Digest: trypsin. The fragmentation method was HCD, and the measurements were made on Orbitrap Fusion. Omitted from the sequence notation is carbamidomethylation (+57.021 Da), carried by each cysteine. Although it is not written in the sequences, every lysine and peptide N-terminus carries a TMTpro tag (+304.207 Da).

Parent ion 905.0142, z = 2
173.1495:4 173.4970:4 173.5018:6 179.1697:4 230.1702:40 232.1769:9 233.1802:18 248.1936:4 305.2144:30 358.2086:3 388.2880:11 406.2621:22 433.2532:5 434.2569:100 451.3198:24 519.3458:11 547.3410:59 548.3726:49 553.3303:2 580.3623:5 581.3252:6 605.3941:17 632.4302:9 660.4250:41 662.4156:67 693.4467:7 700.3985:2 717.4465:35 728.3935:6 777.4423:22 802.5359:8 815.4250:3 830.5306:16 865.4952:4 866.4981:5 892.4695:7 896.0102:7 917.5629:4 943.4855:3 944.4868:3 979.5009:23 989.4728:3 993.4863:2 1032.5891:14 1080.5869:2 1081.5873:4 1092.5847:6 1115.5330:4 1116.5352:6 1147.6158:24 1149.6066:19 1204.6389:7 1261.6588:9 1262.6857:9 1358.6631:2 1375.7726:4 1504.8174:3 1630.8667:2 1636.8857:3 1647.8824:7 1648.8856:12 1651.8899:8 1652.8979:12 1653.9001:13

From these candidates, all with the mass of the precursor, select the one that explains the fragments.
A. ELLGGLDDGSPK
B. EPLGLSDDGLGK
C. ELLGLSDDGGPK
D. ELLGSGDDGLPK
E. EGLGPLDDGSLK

Final answer: C, ELLGLSDDGGPK.

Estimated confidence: high
Peak labels:
434.26: b1
662.42: y4
547.34: b2
548.37: y2
660.43: b3
717.45: b4
305.21: whole tag
451.32: y1
1147.62: b8
979.50: y7
406.26: a1
777.44: y5
1149.61: y9
605.39: y3
830.53: b5
1032.59: b7
519.35: a2
1261.66: b10
632.43: a3
1262.69: y10
802.54: a5
892.47: y6
1204.64: b9
896.01: parent-18^2
1092.58: y8
917.56: b6
1375.77: y11
Probable second peptide in the scan: EFFSQGDLEK [z=2] - y2 580.36, b2 581.33, y3 693.45, b3 728.39, b4 815.43, y5 865.50, b5 943.49, y7 1080.59, b7 1115.53